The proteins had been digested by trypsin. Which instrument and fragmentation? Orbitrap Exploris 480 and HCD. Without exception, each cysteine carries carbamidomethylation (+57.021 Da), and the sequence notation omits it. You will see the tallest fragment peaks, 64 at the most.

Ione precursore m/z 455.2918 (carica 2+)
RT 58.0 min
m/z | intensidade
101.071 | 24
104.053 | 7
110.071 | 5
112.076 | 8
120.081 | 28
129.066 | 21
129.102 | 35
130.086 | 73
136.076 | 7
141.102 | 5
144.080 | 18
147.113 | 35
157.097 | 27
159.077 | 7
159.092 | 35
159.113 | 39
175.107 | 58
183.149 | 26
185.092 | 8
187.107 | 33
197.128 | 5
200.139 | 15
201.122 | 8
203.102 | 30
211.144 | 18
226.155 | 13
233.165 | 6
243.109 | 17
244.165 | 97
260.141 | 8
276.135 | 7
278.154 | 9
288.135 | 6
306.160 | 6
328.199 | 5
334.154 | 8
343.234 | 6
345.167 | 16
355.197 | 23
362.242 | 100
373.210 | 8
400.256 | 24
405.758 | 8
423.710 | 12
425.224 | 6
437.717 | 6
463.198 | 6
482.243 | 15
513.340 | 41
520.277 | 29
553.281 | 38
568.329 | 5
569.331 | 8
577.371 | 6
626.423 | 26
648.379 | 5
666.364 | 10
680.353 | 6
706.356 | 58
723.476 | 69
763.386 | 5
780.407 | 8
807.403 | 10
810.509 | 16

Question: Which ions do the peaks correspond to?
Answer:
147.113 → y1
343.234 → y3
400.256 → y4
513.340 → y5
626.423 → y6
723.476 → y7
362.242 → y7(2+)
810.509 → y8
405.758 → y8(2+)
187.107 → b2
129.102 → y1-H2O
130.086 → y1-NH3
159.113 → a2
577.371 → PLLGPV internal

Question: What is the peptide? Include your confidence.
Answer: VSPLLGPVK [probable]
Further peaks fit a co-eluting peptide: TTWFEPK/2 at m/z 454.73, with b2 203.102, y2 244.165, y3 373.210, y4 520.277, y5 706.356, y6 807.403